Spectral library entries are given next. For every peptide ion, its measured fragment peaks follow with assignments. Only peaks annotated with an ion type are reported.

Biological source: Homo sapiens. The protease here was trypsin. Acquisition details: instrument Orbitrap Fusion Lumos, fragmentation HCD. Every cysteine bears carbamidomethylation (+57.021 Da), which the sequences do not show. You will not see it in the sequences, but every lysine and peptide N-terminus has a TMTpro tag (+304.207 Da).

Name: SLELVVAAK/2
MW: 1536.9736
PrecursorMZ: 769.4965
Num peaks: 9
305.215 49 whole tag
451.321 100 y1
522.357 24 y2
593.395 31 y3
634.374 20 b3
692.464 26 y4
747.458 30 b4
846.526 35 b5
945.593 23 b6
Confidence: very likely, 90%
Other candidates: IVTLDVAAK (long shot, 5%)

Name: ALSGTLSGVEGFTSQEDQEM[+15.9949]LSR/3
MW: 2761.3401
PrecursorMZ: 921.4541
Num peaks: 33
120.081 27 Imm-F
175.119 22 y1
262.151 31 y2
375.235 20 y3
376.252 23 b1
489.336 31 b2
576.368 23 b3
633.389 28 b4
715.373 22 y6-CH4SO
716.426 42 b5-H2O
734.437 100 b5
779.370 20 y6
830.400 28 y7-CH4SO
847.521 60 b6
894.398 25 y7
934.553 41 b7
959.443 29 y8-CH4SO
973.564 26 b8-H2O
991.574 74 b8
1023.440 27 y8
1087.500 19 y9-CH4SO
1090.643 38 b9
1174.532 44 y10-CH4SO
1219.685 28 b10
1238.531 40 y10
1275.580 46 y11-CH4SO
1339.578 33 y11
1479.670 32 y13-CH4SO
1480.673 35 y13-CH4SO iso1
1543.668 18 y13
1544.671 31 y13 iso1
1608.713 20 y14-CH4SO
1609.716 28 y14-CH4SO iso1
Confidence: near certain, 99%

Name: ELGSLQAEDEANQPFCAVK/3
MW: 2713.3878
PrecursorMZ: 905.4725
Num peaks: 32
201.087 8 AE internal
217.133 18 PF-CO internal
243.108 7 NQ internal
245.077 16 ED internal
245.128 10 PF internal
305.214 7 whole tag
316.114 13 AED internal
405.159 14 PFC internal
434.257 19 b1
451.320 91 y1
476.196 11 PFCA internal
513.292 15 y6++
547.341 14 b2
550.389 47 y2
604.363 14 b3
621.426 38 y3
673.384 19 b4-H2O
691.395 43 b4
781.456 39 y4
786.468 12 b5-H2O
804.479 41 b5
928.525 16 y5
932.537 57 b6
1003.575 30 b7
1025.577 100 y6
1132.617 27 b8
1247.644 20 b9
1376.688 19 b10
1447.724 10 b11
1561.767 9 b12
1689.824 9 b13
1690.828 10 b13 iso1
Confidence: near certain, 99%